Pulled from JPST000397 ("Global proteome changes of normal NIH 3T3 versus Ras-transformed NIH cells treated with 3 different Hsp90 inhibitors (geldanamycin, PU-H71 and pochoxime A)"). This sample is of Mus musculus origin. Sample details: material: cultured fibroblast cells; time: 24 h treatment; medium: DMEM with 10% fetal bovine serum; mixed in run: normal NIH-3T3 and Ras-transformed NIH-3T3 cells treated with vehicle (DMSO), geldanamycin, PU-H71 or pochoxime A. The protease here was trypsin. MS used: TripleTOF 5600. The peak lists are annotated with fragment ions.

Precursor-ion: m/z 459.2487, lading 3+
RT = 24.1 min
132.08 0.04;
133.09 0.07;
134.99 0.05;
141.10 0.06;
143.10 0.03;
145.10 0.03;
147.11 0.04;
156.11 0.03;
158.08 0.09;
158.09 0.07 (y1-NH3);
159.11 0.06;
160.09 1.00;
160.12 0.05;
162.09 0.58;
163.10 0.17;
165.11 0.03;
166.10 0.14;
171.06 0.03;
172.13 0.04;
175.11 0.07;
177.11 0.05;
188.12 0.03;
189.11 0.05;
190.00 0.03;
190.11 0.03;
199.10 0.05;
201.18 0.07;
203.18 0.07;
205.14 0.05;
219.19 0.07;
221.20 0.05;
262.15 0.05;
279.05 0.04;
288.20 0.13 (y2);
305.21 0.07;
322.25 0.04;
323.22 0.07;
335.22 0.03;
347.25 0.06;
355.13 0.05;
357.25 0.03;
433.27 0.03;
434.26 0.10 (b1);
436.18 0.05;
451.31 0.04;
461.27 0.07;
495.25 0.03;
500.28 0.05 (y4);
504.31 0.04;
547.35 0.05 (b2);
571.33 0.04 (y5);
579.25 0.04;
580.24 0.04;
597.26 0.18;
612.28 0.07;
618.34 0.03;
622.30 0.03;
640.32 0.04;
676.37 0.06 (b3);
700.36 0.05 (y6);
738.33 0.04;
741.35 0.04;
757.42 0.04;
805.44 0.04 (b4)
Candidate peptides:
1) (itraq8)-ELEEAPDIR: 90%
Modified residues: an iTRAQ 8-plex tag on the N-terminus
Molecular formula: C52[13C]7H98N15[15N]O21
Precursor error: -4.0 ppm
Explained intensity: 12%
Bond coverage: 6 of 8
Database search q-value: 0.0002
Protein: RNA polymerase II subunit A C-terminal domain phosphatase (Ctdp1, Q7TSG2)
Position in protein: 605-613
Taxon: Mus musculus
Order taken from the database: P6-D7, I8-R9